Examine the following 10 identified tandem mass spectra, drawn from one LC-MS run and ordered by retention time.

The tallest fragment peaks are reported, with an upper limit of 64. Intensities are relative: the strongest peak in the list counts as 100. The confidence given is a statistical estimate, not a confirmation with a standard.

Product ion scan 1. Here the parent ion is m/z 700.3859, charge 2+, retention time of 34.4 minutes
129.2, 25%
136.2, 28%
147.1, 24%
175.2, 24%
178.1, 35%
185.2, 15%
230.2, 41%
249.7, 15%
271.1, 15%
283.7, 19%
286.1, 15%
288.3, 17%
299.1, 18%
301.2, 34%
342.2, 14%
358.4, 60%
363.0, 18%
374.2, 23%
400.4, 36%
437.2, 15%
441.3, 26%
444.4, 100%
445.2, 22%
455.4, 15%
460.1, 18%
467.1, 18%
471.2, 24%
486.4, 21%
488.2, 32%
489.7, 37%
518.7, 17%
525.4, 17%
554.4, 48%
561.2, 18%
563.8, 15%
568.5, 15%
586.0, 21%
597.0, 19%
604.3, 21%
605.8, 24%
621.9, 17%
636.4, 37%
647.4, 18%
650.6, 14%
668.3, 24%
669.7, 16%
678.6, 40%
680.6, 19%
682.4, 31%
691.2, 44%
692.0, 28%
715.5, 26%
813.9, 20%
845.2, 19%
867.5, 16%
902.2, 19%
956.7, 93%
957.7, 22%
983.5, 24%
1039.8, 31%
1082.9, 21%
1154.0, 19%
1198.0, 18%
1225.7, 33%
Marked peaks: {"y1 +R": 175.2, "y2 +I": 288.3, "y4 +GV": 444.4, "y6 +RD": 715.5, "y6^2": 358.4, "y11^2": 586.0, "b2 +TQ": 230.2, "b3 +A": 301.2, "b4 +V": 400.4, "b12": 1225.7, "b7-17": 668.3, "p-18^2": 691.2}
Suggested sequence: TQAVVADRDGVIR, 0.99
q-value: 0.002 | Protein match: DNA-directed RNA polymerase subunit beta' (rpoC, Q9RVW0) | Protein positions: 1287-1299 | Measured neutral mass: 1398.757 Da

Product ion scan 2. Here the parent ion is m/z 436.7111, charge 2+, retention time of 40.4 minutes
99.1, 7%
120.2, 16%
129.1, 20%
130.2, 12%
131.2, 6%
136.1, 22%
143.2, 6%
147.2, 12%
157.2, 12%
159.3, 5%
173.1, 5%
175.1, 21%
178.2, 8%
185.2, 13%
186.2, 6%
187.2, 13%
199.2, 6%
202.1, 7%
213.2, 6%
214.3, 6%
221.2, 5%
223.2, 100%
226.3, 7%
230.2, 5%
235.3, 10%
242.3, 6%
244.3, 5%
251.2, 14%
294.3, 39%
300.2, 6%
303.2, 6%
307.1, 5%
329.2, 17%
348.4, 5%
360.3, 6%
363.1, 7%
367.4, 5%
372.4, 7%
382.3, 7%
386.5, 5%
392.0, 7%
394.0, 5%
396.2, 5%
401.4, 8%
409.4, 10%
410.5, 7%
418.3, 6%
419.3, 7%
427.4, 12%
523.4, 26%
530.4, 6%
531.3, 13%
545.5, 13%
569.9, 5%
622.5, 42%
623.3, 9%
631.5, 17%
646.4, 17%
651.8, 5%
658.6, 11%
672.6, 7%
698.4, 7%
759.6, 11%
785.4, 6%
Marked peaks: {"y1 +K": 147.2, "y2 +F": 294.3, "y3 +D": 409.4, "y4 +N": 523.4, "y5 +V": 622.5, "y6 +Y": 785.4, "b2 +SY": 251.2, "y1-18": 129.1, "a2": 223.2, "a6": 698.4, "imm. F": 120.2, "imm. Y": 136.1, "y5 iso1": 623.3}
Suggested sequence: SYVNDFK, 0.99
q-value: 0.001 | Protein match: Uncharacterized protein (DR_0459, Q9RX56) | Protein positions: 178-184 | Measured neutral mass: 871.408 Da

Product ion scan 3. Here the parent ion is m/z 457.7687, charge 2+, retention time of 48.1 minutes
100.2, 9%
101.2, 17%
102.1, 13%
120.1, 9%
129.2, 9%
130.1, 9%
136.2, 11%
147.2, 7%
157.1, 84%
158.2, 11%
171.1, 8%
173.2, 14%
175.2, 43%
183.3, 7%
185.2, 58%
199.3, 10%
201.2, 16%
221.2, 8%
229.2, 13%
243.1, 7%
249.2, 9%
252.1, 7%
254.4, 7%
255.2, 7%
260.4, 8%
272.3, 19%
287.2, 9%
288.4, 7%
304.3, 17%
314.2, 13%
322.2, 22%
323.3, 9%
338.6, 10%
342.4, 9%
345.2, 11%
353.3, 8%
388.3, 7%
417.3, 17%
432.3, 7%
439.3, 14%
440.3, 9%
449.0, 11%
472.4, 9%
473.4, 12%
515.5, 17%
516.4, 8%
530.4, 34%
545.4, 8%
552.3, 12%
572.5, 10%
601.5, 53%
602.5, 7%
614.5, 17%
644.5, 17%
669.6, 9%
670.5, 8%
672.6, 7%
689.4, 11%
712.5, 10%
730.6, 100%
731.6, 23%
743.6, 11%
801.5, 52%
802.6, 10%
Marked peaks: {"y1 +R": 175.2, "y2 +E": 304.3, "y3 +I": 417.3, "y4 +L": 530.4, "y5 +A": 601.5, "y6 +E": 730.6, "y7 +A": 801.5, "b2 +LA": 185.2, "b3 +E": 314.2, "y2-17": 287.2, "a2 or y1-18": 157.1, "a7 or y6-18": 712.5, "p-18^2": 449.0, "y5 iso1": 602.5, "y6 iso1": 731.6, "y7 iso1": 802.6}
Suggested sequence: LAEALIER, 0.99
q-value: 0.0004 | Protein match: Septicolysin (DR_1979, Q9RSZ0) | Protein positions: 9-16 | Measured neutral mass: 913.523 Da

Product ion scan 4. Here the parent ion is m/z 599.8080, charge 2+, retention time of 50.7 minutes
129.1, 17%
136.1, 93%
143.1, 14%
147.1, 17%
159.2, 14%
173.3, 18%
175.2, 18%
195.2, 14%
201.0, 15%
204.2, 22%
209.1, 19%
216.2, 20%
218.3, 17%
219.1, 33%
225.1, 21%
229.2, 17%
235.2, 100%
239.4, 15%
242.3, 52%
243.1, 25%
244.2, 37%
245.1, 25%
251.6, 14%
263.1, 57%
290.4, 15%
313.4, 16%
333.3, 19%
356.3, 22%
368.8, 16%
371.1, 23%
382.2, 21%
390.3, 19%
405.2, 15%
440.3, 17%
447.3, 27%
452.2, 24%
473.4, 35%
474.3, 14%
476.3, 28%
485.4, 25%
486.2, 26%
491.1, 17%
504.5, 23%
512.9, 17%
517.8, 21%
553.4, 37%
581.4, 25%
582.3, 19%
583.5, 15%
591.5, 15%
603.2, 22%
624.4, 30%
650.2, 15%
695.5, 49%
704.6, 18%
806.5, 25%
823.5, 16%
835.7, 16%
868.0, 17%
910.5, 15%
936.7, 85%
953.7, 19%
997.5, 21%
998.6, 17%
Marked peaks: {"y1 +K": 147.1, "y2 +G": 204.2, "y3 +E": 333.3, "y4 +G": 390.3, "y5 +Y": 553.4, "y6 +A": 624.4, "y7 +A": 695.5, "y8 +Q": 823.5, "y9 +L": 936.7, "b2 +YV": 263.1, "b4 +LQ": 504.5, "y8-17": 806.5, "a2": 235.2, "a4": 476.3}
Suggested sequence: YVLQAAYGEGK, 0.99
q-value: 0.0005 | Protein match: FlgD Ig-like domain-containing protein (DR_A0190, Q9RYW6) | Protein positions: 285-295 | Measured neutral mass: 1197.601 Da

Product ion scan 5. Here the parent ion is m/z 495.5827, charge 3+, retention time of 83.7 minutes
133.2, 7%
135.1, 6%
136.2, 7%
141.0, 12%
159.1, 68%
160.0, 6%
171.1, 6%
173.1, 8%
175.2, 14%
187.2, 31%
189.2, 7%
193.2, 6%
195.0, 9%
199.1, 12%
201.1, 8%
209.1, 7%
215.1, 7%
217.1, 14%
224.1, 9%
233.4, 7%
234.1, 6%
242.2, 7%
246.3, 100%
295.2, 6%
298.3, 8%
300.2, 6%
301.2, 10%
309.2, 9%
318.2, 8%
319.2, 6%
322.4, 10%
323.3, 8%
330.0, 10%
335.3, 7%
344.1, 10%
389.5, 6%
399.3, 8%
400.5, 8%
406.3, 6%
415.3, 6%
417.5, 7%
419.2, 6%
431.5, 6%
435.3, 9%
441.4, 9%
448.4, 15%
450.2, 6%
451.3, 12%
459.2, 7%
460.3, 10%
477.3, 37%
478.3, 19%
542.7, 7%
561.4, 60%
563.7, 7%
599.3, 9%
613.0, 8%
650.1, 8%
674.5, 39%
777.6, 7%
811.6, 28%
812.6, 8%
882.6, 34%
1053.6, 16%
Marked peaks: {"y1 +R": 175.2, "y2 +A": 246.3, "y4 +SD": 448.4, "y5 +L": 561.4, "y6 +L": 674.5, "y8 +AH": 882.6, "y11^2 +DTV": 599.3, "y12^2 +T": 650.1, "b2 +DA": 187.2, "a2": 159.1, "y7 or b8": 811.6}
Suggested sequence: DATDTVAHLLSDAR, 0.99
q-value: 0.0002 | Protein match: Ferredoxin/ferredoxin--NADP reductase, putative (DR_0496, Q9RX19) | Protein positions: 401-414 | Measured neutral mass: 1483.726 Da

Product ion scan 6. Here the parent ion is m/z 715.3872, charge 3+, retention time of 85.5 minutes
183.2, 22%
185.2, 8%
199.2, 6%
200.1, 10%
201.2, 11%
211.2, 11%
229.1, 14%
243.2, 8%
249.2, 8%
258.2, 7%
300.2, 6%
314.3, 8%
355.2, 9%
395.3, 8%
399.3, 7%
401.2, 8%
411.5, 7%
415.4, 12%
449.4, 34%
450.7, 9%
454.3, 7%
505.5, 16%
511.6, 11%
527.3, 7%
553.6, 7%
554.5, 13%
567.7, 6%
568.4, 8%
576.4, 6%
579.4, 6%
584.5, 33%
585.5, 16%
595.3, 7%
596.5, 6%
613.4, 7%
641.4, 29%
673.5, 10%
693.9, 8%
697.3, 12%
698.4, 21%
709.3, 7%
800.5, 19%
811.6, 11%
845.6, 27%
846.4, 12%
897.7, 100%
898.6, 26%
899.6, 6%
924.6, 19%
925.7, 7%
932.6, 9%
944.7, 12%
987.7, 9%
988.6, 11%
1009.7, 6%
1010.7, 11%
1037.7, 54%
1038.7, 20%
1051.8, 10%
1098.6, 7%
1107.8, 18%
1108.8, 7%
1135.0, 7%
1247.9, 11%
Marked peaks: {"y5": 584.5, "y7 +SE": 800.5, "y8 +P": 897.7, "y8^2": 449.4, "y9 +L": 1010.7, "y10 +P": 1107.8, "y10^2": 554.5, "b6": 641.4, "b9 +PEG": 924.6, "b10 +L": 1037.7, "b12 +PL": 1247.9, "a2": 199.2, "a6": 613.4, "y5 iso1": 585.5, "y8 iso1": 898.6, "b9 iso1": 925.7, "b10 iso1": 1038.7, "y10 iso1": 1108.8}
Suggested sequence: LLGGHYPEGLPLPSEPQLAR, 0.90
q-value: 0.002 | Protein match: Histidine utilization repressor HutC, putative (DR_0265, Q9RXP4) | Protein positions: 39-58 | Measured neutral mass: 2143.140 Da

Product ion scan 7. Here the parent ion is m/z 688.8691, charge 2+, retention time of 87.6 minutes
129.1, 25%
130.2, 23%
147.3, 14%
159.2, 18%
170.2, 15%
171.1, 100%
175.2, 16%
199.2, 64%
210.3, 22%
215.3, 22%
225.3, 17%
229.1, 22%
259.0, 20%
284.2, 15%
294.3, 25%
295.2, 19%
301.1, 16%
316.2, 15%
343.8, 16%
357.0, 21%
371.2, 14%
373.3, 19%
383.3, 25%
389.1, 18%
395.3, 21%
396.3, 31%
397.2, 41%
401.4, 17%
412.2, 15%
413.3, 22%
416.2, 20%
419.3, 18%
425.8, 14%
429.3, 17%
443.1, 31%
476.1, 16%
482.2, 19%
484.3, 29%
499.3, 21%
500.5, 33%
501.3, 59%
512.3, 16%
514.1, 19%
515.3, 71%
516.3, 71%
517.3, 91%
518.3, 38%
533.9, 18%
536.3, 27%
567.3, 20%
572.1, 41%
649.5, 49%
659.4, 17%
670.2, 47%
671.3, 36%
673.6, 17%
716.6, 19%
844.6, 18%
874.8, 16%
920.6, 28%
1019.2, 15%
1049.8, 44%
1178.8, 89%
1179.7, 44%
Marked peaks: {"y1 +K": 147.3, "y2 +F": 294.3, "y4 +EI": 536.3, "y5 +I": 649.5, "y8 +GDV": 920.6, "y9 +E": 1049.8, "y10 +E": 1178.8, "b2 +VV": 199.2, "y1-18": 129.1, "a2": 171.1, "a4": 429.3, "y10 iso1": 1179.7}
Suggested sequence: VVEEGDVIEIFK, 0.99
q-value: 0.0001 | Protein match: Peptide ABC transporter, ATP-binding protein (DR_1568, Q9RU27) | Protein positions: 268-279 | Measured neutral mass: 1375.724 Da

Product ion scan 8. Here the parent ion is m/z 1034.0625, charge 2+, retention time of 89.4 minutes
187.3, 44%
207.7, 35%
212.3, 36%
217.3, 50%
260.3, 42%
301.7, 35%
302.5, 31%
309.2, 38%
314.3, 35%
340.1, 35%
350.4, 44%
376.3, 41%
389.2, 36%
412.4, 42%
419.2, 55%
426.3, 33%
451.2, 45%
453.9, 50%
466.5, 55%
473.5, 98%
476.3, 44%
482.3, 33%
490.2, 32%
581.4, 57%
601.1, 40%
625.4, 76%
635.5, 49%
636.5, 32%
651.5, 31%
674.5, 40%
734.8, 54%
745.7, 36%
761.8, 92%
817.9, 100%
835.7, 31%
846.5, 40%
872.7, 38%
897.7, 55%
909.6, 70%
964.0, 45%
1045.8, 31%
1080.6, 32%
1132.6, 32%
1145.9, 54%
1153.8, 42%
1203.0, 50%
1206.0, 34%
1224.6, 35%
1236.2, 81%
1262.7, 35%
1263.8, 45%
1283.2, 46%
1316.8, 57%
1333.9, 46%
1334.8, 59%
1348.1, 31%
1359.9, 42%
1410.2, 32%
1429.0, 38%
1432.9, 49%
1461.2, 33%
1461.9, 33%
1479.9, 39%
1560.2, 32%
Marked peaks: {"y4": 490.2, "y10": 1206.0, "y11 +G": 1262.7, "y12 +A": 1333.9, "y13 +V": 1432.9, "b3 +LVT": 314.3, "b6 +LAH": 635.5, "b7 +V": 734.8}
Suggested sequence: LVTLAHVAGNEELMVLTEK, 0.90
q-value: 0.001 | Protein match: DNA gyrase subunit A (gyrA, Q9RT53) | Protein positions: 750-768 | Measured neutral mass: 2066.110 Da

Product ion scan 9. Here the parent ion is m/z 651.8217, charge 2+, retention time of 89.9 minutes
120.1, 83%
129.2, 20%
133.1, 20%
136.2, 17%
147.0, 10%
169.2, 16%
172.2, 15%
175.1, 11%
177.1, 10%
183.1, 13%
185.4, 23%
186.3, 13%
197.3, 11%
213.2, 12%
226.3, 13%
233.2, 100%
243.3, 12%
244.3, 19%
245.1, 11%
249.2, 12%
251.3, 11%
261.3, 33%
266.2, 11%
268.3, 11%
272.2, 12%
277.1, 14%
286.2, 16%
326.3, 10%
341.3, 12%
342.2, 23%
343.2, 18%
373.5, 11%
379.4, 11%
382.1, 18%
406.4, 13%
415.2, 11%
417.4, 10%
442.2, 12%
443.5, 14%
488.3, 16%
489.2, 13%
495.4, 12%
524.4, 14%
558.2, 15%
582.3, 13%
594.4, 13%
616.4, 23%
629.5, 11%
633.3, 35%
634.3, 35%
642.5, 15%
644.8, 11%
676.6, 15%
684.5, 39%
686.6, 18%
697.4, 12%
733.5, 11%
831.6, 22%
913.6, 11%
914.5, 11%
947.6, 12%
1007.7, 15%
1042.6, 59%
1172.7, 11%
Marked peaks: {"y4": 495.4, "y5 +F": 642.5, "y8 +GDV": 913.6, "y9 +E": 1042.6, "y1-18": 129.2, "a2": 233.2, "b2-18 or y2-18": 243.3, "y2 or b2": 261.3, "imm. F": 120.1}
Suggested sequence: LFEGDVFSFNK, 0.99
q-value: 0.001 | Protein match: G5 domain-containing protein (DR_0009, Q9RYE0) | Protein positions: 253-263 | Measured neutral mass: 1301.629 Da

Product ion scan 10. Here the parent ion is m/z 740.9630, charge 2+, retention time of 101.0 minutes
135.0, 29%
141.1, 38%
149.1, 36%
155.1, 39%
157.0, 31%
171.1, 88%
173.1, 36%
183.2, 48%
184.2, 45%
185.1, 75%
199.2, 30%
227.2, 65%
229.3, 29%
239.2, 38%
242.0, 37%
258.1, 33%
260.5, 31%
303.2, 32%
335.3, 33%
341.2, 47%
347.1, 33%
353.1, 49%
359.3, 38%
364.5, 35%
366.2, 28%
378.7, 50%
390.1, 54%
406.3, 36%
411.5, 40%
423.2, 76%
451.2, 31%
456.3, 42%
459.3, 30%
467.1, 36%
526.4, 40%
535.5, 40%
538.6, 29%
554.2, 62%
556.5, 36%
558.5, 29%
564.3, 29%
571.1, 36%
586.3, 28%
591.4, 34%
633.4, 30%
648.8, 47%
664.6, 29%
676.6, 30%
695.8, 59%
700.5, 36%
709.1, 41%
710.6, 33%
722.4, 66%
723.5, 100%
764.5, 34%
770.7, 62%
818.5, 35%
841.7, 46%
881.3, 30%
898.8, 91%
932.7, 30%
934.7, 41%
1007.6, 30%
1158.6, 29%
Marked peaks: {"y8": 770.7, "y9 +A": 841.7, "y10 +G": 898.8, "b2 +VV": 199.2, "y2-17": 229.3, "a2": 171.1}
Suggested sequence: VVLTGLGAGLIAVAAR, 0.90
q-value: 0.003 | Protein match: Coenzyme Q-binding protein COQ10 START domain-containing protein (DR_A0006, Q9RZE3) | Protein positions: 66-81 | Measured neutral mass: 1479.911 Da

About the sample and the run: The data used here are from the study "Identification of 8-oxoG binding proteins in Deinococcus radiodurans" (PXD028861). The biological material was derived from Deinococcus radiodurans R1 = ATCC 13939 = DSM 20539. Recorded for this sample: strain: R1 (ATCC 13939); material: whole-cell lysate; genotype: wild type; treatment: 8-oxoG-modified RNA bait; medium: TGY; time: harvested at OD600 0.8; extract: RNA affinity pull-down eluate. Proteins were cut into peptides with trypsin. Which fragmentation method? HCD. The fragment scans are low resolution (about ±0.5 m/z).